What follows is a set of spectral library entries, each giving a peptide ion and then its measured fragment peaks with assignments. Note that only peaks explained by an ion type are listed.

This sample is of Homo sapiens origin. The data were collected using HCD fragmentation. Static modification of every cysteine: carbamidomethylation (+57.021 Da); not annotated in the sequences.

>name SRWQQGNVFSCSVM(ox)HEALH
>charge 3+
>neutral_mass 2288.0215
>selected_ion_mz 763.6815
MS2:
227.11 = 5 b2-NH3
244.14 = 6 b2
269.16 = 5 y2
303.65 = 5 y5^2+
338.14 = 6 HEA internal
340.19 = 5 y3
420.69 = 13 b7-NH3^2+
429.21 = 11 b7^2+
451.23 = 15 y4-H2O
469.24 = 11 y4
470.22 = 12 y8^2+
478.74 = 24 b8^2+
558.27 = 19 b4
561.75 = 5 y10-CH4SO^2+
587.28 = 4 b10-NH3^2+
593.75 = 5 y10^2+
606.30 = 20 y5
667.28 = 5 y11^2+
686.33 = 19 b5
689.33 = 20 y6-CH4SO
742.35 = 12 parent-CH4SO^3+
743.35 = 21 b6
753.33 = 21 y6
788.40 = 5 y7-CH4SO
829.40 = 13 a7
852.40 = 5 y7
857.40 = 100 b7
875.43 = 12 y8-CH4SO
928.47 = 47 a8
939.42 = 20 y8
956.46 = 73 b8
1010.94 = 13 b17^2+
1075.53 = 12 a9
1099.47 = 6 y9
1103.53 = 26 b9
1122.50 = 19 y10-CH4SO
1162.57 = 5 a10
1186.49 = 18 y10
1190.56 = 11 b10
1508.70 = 6 a13
1536.70 = 6 b13
//
P(correct): 0.99

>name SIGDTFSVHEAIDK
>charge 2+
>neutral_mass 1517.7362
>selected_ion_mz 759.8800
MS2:
110.07 = 5 Imm-H
120.08 = 5 Imm-F
129.10 = 12 y1-H2O
130.09 = 7 y1-NH3
147.11 = 22 y1
173.13 = 100 a2
201.09 = 5 EA internal
201.13 = 48 b2
244.13 = 8 y2-H2O
258.15 = 8 b3
262.14 = 12 y2
274.11 = 9 GDT internal
373.18 = 8 b4
446.27 = 10 y4
573.80 = 21 y10^2+
575.31 = 9 y5
650.81 = 6 y12-H2O^2+
659.83 = 38 y12^2+
712.37 = 36 y6
750.89 = 10 parent-H2O^2+
751.37 = 8 parent-NH3^2+
898.47 = 29 y8
944.44 = 9 b9
1045.54 = 22 y9
1146.59 = 12 y10
1318.65 = 46 y12
//
P(correct): 0.99

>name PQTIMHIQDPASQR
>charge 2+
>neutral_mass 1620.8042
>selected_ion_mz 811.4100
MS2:
175.12 = 4 y1
226.12 = 10 b2
309.16 = 4 b3-H2O
327.17 = 10 b3
422.24 = 6 b4-H2O
440.25 = 8 b4
558.30 = 100 y5
571.29 = 5 b5
673.32 = 9 y6
698.86 = 14 y12^2+
708.35 = 12 b6
801.39 = 19 y7
802.41 = 25 parent-H2O^2+
803.43 = 12 b7-H2O
821.44 = 13 b7
914.48 = 13 y8
949.50 = 6 b8
1051.53 = 21 y9
1064.52 = 59 b9
1182.58 = 15 y10
1295.66 = 4 y11
1396.71 = 6 y12
//
P(correct): 0.99

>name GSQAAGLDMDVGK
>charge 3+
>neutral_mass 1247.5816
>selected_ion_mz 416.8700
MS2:
117.07 = 5 a2
129.07 = 3 AG internal
129.10 = 7 y1-H2O
143.08 = 4 AA internal
143.12 = 13 GL-CO internal
145.06 = 9 b2
147.11 = 6 y1
171.11 = 7 GL internal
186.12 = 5 y2-H2O
187.11 = 4 y2-NH3
198.09 = 3 SQ-H2O internal
200.10 = 6 QA internal
204.13 = 35 y2
216.10 = 3 SQ internal
219.08 = 14 DM-CO internal
229.12 = 4 LD internal
247.08 = 8 DM internal
255.11 = 7 b3-H2O
269.12 = 3 SQA-H2O internal
273.12 = 9 b3
275.14 = 8 y5^2+
285.19 = 3 y3-H2O
286.14 = 9 GLD internal
287.14 = 3 SQA internal
303.20 = 35 y3
326.15 = 4 b4-H2O
332.65 = 6 y6^2+
344.16 = 14 b4
357.18 = 7 AGLD internal
362.10 = 11 DMD internal
389.20 = 4 y7^2+
397.18 = 6 b5-H2O
398.17 = 4 b5-NH3
415.19 = 8 b5
444.22 = 3 y9-H2O^2+
454.21 = 21 b6-H2O
455.19 = 11 b6-NH3
472.22 = 27 b6
543.77 = 8 y11-H2O^2+
549.27 = 49 y5
567.29 = 6 b7-H2O
585.30 = 6 b7
646.29 = 10 y6-H2O
664.30 = 100 y6
700.33 = 5 b8
777.38 = 4 y7
816.39 = 3 y8-H2O
834.40 = 12 y8
//
P(correct): 0.99